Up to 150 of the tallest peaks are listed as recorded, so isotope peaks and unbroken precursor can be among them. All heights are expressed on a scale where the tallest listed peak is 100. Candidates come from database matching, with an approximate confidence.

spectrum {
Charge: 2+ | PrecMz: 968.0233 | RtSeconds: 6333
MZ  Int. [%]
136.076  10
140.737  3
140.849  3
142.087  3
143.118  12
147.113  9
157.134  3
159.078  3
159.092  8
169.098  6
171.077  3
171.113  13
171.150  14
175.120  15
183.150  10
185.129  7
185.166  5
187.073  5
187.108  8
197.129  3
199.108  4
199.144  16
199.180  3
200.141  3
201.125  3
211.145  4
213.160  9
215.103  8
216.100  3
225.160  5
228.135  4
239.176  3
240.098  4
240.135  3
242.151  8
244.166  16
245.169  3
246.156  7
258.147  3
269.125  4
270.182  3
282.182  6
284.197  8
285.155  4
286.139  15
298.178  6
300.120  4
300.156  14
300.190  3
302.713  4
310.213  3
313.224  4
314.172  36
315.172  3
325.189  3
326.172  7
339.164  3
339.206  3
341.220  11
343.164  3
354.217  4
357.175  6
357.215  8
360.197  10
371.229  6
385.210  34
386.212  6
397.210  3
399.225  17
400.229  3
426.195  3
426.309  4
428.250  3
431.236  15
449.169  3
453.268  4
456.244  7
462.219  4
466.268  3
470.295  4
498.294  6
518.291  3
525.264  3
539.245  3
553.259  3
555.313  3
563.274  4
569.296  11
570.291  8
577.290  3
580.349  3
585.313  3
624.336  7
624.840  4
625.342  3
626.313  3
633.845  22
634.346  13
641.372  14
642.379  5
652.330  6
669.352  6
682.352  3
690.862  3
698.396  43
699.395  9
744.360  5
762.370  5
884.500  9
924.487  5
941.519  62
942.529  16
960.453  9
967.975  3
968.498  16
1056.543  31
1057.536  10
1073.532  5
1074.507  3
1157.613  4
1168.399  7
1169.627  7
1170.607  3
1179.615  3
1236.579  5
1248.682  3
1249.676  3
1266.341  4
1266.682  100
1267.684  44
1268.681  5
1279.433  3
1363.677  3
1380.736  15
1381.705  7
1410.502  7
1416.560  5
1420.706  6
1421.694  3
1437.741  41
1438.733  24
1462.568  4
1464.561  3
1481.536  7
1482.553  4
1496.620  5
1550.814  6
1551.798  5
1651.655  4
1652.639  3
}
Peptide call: VVDALGNPIDGK[Carboxymethyl]GPIANAR [75%]
Measured neutral mass: 1934.032 Da
Identified fragments:
143.118: LG-CO internal
157.134: AL-CO internal
159.078: DA-CO internal
171.113: LG internal
171.150: a2
175.120: y1
183.150: PI-CO internal
185.129: AL internal
187.073: DA internal
187.108: VD-CO internal
199.144: b2
211.145: PI internal
215.103: VD internal
242.151: ALG internal
246.156: y2
269.125: GNP internal
282.182: PIA internal
285.155: LGN internal
286.139: VDA internal
300.156: DAL internal
314.172: b3
315.172: b3 isotope
325.189: NPI internal
326.172: PID internal
339.206: GPIA internal
357.175: DALG internal
357.215: a4
360.197: y3
385.210: b4
386.212: b4 isotope
399.225: VDAL internal
400.229: VDAL internal isotope
431.236: y4
470.295: a5
498.294: b5
555.313: b6
569.296: PIDGK[Carboxymethyl] internal
585.313: y11(2+)
626.313: PIDGK[Carboxymethyl]G internal
633.845: y12(2+)
634.346: y12(2+) isotope
641.372: y6
642.379: y6 isotope
652.330: b7-NH3
669.352: b7
682.352: y13-NH3(2+)
690.862: y13(2+)
698.396: y7
699.395: y7 isotope
884.500: y8
924.487: y9-NH3
941.519: y9
942.529: y9 isotope
1056.543: y10
1169.627: y11
1248.682: y12-H2O
1249.676: y12-H2O isotope
1266.682: y12
1267.684: y12 isotope
1268.681: y12 2nd isotope
1380.736: y13
1420.706: y14-NH3
1437.741: y14
1438.733: y14 isotope
1550.814: y15

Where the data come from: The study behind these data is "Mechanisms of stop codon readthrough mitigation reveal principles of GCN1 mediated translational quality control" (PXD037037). Species in the dataset: Caenorhabditis elegans and Homo sapiens. The protease used was trypsin. The peptide ions were fragmented by HCD; the mass spectrometer was Q Exactive HF.